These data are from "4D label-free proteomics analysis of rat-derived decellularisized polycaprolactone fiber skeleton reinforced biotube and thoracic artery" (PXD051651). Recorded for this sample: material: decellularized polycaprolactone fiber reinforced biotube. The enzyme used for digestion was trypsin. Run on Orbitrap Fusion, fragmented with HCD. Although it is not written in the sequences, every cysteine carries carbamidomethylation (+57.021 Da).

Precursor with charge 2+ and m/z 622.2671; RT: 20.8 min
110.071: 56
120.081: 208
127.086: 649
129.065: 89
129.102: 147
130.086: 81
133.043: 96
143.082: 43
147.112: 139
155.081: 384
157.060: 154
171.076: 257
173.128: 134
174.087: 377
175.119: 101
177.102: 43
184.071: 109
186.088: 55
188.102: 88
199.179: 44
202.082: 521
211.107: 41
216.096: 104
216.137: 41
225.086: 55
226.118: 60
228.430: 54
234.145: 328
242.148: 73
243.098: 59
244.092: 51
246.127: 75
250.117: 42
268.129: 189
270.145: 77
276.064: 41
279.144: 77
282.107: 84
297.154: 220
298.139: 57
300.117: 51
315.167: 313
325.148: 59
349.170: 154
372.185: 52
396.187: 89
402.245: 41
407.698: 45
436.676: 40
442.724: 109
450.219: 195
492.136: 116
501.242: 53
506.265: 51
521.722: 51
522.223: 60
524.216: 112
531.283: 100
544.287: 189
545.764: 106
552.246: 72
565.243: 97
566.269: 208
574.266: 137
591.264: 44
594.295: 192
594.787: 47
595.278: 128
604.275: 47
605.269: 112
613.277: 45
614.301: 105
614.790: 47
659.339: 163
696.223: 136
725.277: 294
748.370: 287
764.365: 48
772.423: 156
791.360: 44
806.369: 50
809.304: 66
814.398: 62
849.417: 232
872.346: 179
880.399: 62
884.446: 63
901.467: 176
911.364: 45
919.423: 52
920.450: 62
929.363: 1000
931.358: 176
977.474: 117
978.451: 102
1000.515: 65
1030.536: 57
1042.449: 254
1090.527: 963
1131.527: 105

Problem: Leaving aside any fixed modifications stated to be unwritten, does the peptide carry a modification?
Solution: Yes, modified as follows: deamidation on N9.

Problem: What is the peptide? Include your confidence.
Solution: NSLGFCDTN[Deamidated]SK
Match confidence: 99%

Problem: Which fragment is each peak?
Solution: 120.081 imm(F), 129.102 y1-18, 130.086 y1-17, 133.043 imm(C(cam)), 147.112 y1, 174.087 a2, 184.071 b2-18, 202.082 b2, 216.137 y2-18, 234.145 y2, 297.154 b3-18, 298.139 b3-17, 315.167 b3, 349.170 y3, 372.185 b4, 436.676 y7^2, 450.219 y4, 492.136 internal CDTN[Deamidated], 501.242 b5-18, 521.722 y9^2, 522.223 y9^2 iso1, 565.243 y5, 725.277 y6, 872.346 y7, 911.364 y8-18, 929.363 y8, 1042.449 y9

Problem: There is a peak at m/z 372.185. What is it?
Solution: Peak m/z 372.185 -> b4: the first 4 residues (NSLG), charge 1+.

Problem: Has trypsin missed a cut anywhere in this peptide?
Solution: Count: 0.